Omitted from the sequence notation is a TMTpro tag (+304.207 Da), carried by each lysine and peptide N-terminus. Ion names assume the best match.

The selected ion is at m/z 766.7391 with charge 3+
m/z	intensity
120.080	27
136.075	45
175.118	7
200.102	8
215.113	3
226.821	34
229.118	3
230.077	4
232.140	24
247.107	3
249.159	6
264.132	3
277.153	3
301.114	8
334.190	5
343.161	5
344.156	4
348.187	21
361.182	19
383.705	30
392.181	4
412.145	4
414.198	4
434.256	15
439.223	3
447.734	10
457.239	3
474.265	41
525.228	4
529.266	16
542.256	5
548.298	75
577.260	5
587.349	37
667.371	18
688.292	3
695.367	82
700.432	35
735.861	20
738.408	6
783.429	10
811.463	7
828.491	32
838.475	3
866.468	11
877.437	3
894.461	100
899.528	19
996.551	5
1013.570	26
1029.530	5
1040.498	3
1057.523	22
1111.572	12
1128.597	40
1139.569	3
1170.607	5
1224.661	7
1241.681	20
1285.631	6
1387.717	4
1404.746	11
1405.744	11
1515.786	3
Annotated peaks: 175.118 [y1 +R], 232.140 [y2 +G], 361.182 [y3 +E], 474.265 [y4 +I], 587.349 [y5 +I], 700.432 [y6 +L], 828.491 [y7 +Q], 899.528 [y8 +A], 1013.570 [y9 +N], 1128.597 [y10 +D], 1241.681 [y11 +L], 1404.746 [y12 +Y], 434.256 [b1 +E], 548.298 [b2 +N], 695.367 [b3 +F], 894.461 [b5 +AQ], 1057.523 [b6 +Y], 1170.607 [b7 +L], 1285.631 [b8 +D], 215.113 [y2-NH3], 344.156 [y3-NH3], 457.239 [y4-NH3], 811.463 [y7-NH3], 996.551 [y9-NH3], 1111.572 [y10-NH3], 1224.661 [y11-NH3], 1387.717 [y12-NH3], 1515.786 [y13-NH3], 877.437 [b5-NH3], 1040.498 [b6-NH3], 667.371 [a3], 866.468 [a5], 1029.530 [a6], 200.102 [int. AQ], 229.118 [int. LD], 230.077 [int. DN], 249.159 [int. YL-CO], 277.153 [int. YL], 301.114 [int. DNA], 343.161 [int. LDN], 392.181 [int. YLD], 414.198 [int. LDNA], 120.080 [imm. F], 136.075 [imm. Y], 1405.744 [y12 13C]
Top hit: ENFAQYLDNAQLIIEGR - 0.99
PTMs: only the fixed ones | Molecular formula: C96[13C]7H161N25[15N]2O32 | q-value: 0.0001 | Protein match: Uncharacterized protein (Bd2087, Q6MLC5) | Organism: Bdellovibrio bacteriovorus | Residues whose order the peaks leave open: A4-Q5

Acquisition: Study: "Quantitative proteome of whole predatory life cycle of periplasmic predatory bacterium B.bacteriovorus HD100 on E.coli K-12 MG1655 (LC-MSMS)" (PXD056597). Species of origin: Bdellovibrio bacteriovorus HD100. Recorded for this sample: strain: HD100 and K-12 MG1655; material: cell pellet; genotype: wild type; medium: Ca/HEPES buffer. Digestion was done with trypsin. Spectrometer: Orbitrap Fusion Lumos.